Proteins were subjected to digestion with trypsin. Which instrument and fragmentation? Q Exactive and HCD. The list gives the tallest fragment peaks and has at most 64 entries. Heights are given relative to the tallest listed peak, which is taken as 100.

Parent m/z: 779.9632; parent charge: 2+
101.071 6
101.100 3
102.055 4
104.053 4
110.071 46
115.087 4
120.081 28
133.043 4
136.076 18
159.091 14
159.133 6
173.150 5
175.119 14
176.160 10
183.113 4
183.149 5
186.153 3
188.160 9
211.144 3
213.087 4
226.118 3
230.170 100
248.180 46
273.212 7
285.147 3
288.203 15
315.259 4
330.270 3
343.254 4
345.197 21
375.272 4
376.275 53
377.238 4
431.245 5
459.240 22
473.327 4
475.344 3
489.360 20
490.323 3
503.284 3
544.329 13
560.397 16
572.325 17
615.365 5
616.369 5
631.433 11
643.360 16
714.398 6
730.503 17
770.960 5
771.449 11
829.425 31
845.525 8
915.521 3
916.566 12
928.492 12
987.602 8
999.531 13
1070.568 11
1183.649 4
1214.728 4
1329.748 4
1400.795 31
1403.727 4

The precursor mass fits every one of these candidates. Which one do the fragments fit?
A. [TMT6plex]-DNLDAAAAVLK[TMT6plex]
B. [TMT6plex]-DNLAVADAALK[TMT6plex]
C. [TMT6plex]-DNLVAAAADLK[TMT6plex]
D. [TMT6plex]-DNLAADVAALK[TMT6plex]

D
Compare the matched b and y ions: 11 for A, 15 for B, 9 for C and 19 for D.

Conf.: almost certain
Fragment ions: 230.170 intact tag, 345.197 b1, 376.275 y1, 431.245 a2, 459.240 b2, 489.360 y2, 544.329 a3, 560.397 y3, 572.325 b3, 615.365 a4, 631.433 y4, 643.360 b4, 714.398 b5, 730.503 y5, 770.960 precursor-18^2+, 771.449 precursor-17^2+, 829.425 b6, 845.525 y6, 916.566 y7, 928.492 b7, 987.602 y8, 999.531 b8, 1070.568 b9, 1183.649 b10, 1214.728 y10